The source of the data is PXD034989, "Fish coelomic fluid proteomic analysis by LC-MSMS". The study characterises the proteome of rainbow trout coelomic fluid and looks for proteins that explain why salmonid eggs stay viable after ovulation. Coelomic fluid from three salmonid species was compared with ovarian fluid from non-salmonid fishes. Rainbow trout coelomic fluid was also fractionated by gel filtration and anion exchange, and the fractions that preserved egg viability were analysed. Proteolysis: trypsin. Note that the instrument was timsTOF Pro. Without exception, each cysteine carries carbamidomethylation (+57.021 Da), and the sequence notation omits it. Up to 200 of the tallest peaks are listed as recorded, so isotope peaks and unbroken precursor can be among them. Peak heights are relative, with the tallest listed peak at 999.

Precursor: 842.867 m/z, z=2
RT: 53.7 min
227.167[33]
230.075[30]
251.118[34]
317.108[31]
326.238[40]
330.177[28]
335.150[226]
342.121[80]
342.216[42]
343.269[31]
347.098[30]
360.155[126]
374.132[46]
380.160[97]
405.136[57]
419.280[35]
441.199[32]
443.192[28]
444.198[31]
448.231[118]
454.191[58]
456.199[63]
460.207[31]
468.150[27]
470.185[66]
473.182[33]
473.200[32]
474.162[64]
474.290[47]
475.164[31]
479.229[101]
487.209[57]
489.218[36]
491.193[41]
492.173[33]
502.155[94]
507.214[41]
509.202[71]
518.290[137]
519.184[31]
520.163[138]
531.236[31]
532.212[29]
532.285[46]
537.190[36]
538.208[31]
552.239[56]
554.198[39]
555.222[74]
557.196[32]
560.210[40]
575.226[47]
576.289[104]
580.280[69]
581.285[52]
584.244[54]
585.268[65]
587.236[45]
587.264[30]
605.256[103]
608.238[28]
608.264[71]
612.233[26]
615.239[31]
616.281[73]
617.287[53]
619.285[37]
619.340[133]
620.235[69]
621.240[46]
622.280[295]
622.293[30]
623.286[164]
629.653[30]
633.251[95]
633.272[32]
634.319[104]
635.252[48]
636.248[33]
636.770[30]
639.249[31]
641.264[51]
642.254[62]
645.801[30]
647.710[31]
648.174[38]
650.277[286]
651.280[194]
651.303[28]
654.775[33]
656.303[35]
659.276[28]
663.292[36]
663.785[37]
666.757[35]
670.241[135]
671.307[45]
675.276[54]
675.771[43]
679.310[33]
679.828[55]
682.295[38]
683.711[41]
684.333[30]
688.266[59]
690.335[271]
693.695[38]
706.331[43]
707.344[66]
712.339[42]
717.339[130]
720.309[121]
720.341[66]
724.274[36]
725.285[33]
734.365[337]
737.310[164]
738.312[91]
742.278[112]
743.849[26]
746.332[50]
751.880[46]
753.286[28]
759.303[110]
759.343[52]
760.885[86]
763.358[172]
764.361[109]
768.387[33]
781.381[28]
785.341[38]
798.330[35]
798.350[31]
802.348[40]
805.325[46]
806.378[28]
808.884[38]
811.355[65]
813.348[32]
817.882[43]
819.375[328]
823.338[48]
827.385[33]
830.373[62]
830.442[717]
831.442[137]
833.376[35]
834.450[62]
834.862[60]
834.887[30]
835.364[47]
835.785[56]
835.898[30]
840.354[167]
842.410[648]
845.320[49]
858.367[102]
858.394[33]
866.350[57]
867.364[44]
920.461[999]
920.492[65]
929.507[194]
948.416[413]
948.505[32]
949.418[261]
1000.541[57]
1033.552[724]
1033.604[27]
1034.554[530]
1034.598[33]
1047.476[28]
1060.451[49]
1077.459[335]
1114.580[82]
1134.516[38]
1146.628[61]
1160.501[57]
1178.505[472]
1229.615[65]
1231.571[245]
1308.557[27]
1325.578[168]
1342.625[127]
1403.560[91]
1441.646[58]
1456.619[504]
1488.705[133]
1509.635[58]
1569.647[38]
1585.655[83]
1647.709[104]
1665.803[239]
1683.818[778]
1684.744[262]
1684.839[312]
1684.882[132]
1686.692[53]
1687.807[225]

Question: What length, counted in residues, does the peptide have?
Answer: 13 residues in total.

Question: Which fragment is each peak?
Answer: 335.150 -> y2 | 448.231 -> y3 | 576.289 -> y4 | 690.335 -> y5 | 819.375 -> y6 | 948.416 -> y7 | 1077.459 -> y8 | 1178.505 -> y9 | 1325.578 -> y10 | 663.292 -> y10^2 | 1456.619 -> y11 | 1585.655 -> y12 | 360.155 -> b3 | 608.264 -> b5 | 737.310 -> b6 | 866.350 -> b7 | 802.348 -> y6-NH3 | 1060.451 -> y8-NH3 | 1160.501 -> y9-H2O | 1308.557 -> y10-NH3 | 654.775 -> y10-NH3^2 | 720.309 -> y11-NH3^2 | 489.218 -> b4-H2O | 580.280 -> a5 | 380.160 -> int. MFT | 509.202 -> int. EMFT | 581.285 -> a5+i | 738.312 -> b6+i | 949.418 -> y7+i

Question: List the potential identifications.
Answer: VEMFTEEENQLCR
ID confidence: very strong, 99%

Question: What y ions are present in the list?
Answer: y2, y3, y4, y5, y6, y7, y8, y9, y10, y11 and y12.

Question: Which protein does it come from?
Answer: Carboxylic ester hydrolase (A0A8C1IEV1, Cyprinus carpio), residues 472 to 484; number of other genes with the same peptide: 2.

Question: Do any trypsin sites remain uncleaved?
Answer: Zero missed sites.